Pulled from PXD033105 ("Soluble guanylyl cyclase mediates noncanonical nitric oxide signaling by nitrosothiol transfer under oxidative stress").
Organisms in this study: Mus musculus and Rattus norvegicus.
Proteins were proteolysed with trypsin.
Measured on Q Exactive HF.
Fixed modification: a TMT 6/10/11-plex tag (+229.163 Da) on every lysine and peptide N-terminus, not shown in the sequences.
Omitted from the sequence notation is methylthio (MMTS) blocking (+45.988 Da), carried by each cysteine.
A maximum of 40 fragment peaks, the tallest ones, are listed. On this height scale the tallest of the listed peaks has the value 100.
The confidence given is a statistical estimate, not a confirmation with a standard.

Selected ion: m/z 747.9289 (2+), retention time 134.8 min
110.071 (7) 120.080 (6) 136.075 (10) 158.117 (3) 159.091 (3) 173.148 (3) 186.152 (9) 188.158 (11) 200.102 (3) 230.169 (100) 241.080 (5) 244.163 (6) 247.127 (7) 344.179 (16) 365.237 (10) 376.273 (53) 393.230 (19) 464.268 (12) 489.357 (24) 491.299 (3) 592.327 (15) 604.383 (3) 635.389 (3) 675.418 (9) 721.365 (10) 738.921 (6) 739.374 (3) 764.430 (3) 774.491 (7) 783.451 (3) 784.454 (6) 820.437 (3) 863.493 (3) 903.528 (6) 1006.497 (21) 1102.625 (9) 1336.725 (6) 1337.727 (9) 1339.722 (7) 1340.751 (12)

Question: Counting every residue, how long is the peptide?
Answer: Residues: 9.

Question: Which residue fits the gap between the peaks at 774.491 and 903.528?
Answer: Gap 129.037: glutamate (E), residue mass 129.043.

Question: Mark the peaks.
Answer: 376.273: y(1) +K, 489.357: y(2) +L, 604.383: y(3) +D, 675.418: y(4) +A, 774.491: y(5) +V, 903.528: y(6) +E, 1102.625: y(8) +AQ, 393.230: b(1) +Y, 464.268: b(2) +A, 592.327: b(3) +Q, 721.365: b(4) +E, 820.437: b(5) +V, 1006.497: b(7) +AD, 365.237: a(1), 738.921: prec-H2O^2+, 200.102: internal AQ, 136.075: imm. Y, 230.169: cleaved tag

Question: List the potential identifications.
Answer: YAQEVADLK (confident)

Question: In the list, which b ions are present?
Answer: b1, b2, b3, b4, b5 and b7.

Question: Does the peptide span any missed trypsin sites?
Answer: No, none.

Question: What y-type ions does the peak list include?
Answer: y1, y2, y3, y4, y5, y6 and y8.